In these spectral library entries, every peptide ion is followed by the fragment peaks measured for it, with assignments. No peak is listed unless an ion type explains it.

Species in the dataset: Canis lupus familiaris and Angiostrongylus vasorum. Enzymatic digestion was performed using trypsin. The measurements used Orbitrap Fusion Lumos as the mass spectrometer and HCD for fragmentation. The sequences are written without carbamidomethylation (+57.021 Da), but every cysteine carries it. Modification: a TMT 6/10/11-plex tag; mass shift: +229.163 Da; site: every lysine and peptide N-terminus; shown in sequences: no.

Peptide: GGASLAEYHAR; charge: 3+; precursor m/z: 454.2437
102.055 <65> <imm(E)>;
110.071 <124> <imm(H)>;
136.075 <197> <imm(Y)>;
175.118 <251> <y1>;
192.110 <157> <y3++>;
209.102 <60> <int HA>;
229.129 <67> <y2-NH3>;
230.169 <52> <intact tag>;
246.155 <130> <y2>;
301.129 <95> <int YH>;
344.212 <122> <b2>;
366.187 <154> <y3-NH3>;
373.681 <51> <y6++>;
383.214 <283> <y3>;
387.254 <171> <a3>;
415.249 <434> <b3>;
474.286 <367> <a4>;
484.271 <281> <b4-H2O>;
502.281 <999> <b4>;
529.251 <73> <y4-NH3>;
546.277 <297> <y4>;
587.370 <235> <a5>;
615.365 <364> <b5>;
657.306 <49> <y5-H2O>;
658.407 <76> <a6>;
675.319 <258> <y5>;
686.402 <167> <b6>;
746.356 <295> <y6>;
815.445 <125> <b7>
Match confidence: 0.99

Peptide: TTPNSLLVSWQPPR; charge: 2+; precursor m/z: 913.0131
159.091 <149> <imm(W)>;
175.118 <359> <y1>;
212.103 <88> <int PN>;
230.170 <999> <intact tag>;
255.145 <353> <y2-NH3>;
272.171 <90> <y2>;
299.134 <115> <int PNS>;
303.222 <323> <a1>;
331.217 <583> <b1>;
352.197 <561> <y3-NH3>;
369.224 <599> <y3>;
404.270 <283> <a2>;
414.254 <153> <b2-H2O>;
432.265 <559> <b2>;
525.302 <110> <int PNSLL>;
643.363 <105> <b4>;
730.393 <275> <b5>;
770.395 <182> <y6>;
843.476 <385> <b6>;
869.460 <135> <y7>;
956.560 <383> <b7>;
982.547 <182> <y8>;
1055.628 <152> <b8>;
1142.658 <88> <b9>;
1182.662 <90> <y10>;
1393.756 <413> <y12>
Match confidence: 0.99

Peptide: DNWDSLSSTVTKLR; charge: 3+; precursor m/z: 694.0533
159.091 <111> <imm(W)>;
175.118 <627> <y1>;
230.169 <589> <intact tag>;
288.202 <151> <y2>;
345.196 <234> <b1>;
416.155 <111> <int NWD>;
431.246 <95> <a2>;
459.238 <254> <b2>;
560.846 <161> <y8++>;
617.322 <104> <a3>;
645.319 <140> <b3>;
660.904 <728> <y10++>;
688.047 <533> <prec-H2O+++>;
729.480 <255> <y4-NH3>;
746.505 <264> <y4>;
760.344 <999> <b4>;
828.550 <116> <y5-NH3>;
829.364 <227> <b5-H2O>;
845.573 <101> <y5>;
847.376 <768> <b5>;
868.478 <364> <y13++>;
896.974 <114> <b12++>;
932.465 <157> <a6>;
946.622 <237> <y6>;
960.461 <254> <b6>;
1033.655 <306> <y7>;
1047.488 <101> <b7>;
1102.671 <136> <y8-H2O>;
1103.665 <138> <y8-NH3>;
1116.513 <200> <b8-H2O>;
1120.686 <695> <y8>;
1233.776 <111> <y9>;
1320.811 <253> <y10>;
1435.834 <168> <y11>
Match confidence: 0.99

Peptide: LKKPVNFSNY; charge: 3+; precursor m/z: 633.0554
136.075 <539> <imm(Y)>;
182.081 <205> <y1>;
230.170 <467> <intact tag>;
279.097 <143> <y2-NH3>;
296.123 <107> <y2>;
343.254 <93> <b1>;
529.388 <388> <b3++>;
627.050 <89> <prec-H2O+++>;
627.379 <253> <prec-NH3+++>;
627.448 <283> <b5++>;
684.470 <999> <b6++>;
700.511 <94> <b2>;
758.004 <361> <b7++>;
792.515 <137> <b8-H2O++>;
801.519 <380> <b8++>;
850.027 <116> <b9-NH3++>;
858.540 <425> <b9++>
Match confidence: 0.99